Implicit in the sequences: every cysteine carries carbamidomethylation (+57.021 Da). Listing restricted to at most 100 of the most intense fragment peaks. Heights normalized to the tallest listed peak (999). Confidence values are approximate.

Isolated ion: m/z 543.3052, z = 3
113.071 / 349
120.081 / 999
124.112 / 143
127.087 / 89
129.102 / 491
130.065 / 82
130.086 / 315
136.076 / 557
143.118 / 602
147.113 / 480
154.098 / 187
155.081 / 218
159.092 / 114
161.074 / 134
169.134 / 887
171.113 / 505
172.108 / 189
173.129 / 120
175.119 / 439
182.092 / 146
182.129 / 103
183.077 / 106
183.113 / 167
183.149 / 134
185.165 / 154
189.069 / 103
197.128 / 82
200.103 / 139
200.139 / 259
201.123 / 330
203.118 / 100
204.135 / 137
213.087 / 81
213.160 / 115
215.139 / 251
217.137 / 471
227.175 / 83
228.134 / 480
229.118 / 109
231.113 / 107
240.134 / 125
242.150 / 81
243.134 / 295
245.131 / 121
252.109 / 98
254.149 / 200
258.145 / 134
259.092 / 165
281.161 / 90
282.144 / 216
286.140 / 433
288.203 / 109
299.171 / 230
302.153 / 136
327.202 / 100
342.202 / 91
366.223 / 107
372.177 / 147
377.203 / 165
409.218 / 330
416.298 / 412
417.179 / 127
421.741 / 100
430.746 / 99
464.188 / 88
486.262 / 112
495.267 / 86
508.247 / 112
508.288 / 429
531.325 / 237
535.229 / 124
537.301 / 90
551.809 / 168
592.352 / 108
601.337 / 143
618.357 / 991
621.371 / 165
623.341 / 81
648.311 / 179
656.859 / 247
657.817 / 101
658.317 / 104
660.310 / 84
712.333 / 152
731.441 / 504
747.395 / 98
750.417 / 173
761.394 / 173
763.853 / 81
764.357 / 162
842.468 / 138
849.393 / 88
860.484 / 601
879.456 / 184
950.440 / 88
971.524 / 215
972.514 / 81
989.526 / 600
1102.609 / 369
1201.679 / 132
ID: QAVQVLEELSDKLR
Assignment confidence: 0.99
Modifications: none; Monoisotopic mass: 1626.8941 Da; Precursor error: -0.2 ppm; Bond coverage: 12 of 13; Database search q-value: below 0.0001; Precursor neutral mass: 1626.894 Da
Labelled peaks:
m/z 618.357: y5
m/z 860.484: y7
m/z 989.526: y8
m/z 731.441: y6
m/z 175.119: y1
m/z 508.288: b5-H2O
m/z 416.298: y3
m/z 1102.609: y9
m/z 409.218: b4-H2O
m/z 200.139: y3-NH3 2+
m/z 656.859: y11-NH3 2+
m/z 531.325: y4
m/z 299.171: b3
m/z 282.144: b3-NH3
m/z 971.524: y8-H2O
m/z 172.108: a2
m/z 879.456: b8-H2O
m/z 551.809: y9 2+
m/z 621.371: b6-H2O
m/z 372.177: int. LEE
m/z 182.092: b2-H2O
m/z 601.337: y10 2+
m/z 200.103: b2
m/z 842.468: y7-H2O
m/z 1201.679: y10
m/z 486.262: y8-H2O 2+
m/z 288.203: y2
m/z 366.223: y6 2+
m/z 183.077: b2-NH3
m/z 327.202: int. VQV
m/z 421.741: y7-H2O 2+
m/z 430.746: y7 2+
m/z 342.202: int. VLE
m/z 537.301: parent-H2O 3+
m/z 281.161: b3-H2O
m/z 495.267: y8 2+
Probable second peptide in the scan: IMGLDLPDGGHLTHGFMTEK (4+), giving y1 147.113, b2 245.131, b3 302.153, y3 377.203, y4 508.247, y6 712.333, y7 849.393, y8 950.440

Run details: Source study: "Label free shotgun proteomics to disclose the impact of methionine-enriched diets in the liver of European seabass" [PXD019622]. The specimen is from Dicentrarchus labrax. Conditions of this sample: material: liver; time: 85 days of feeding. Digested with trypsin. Measured on Q Exactive.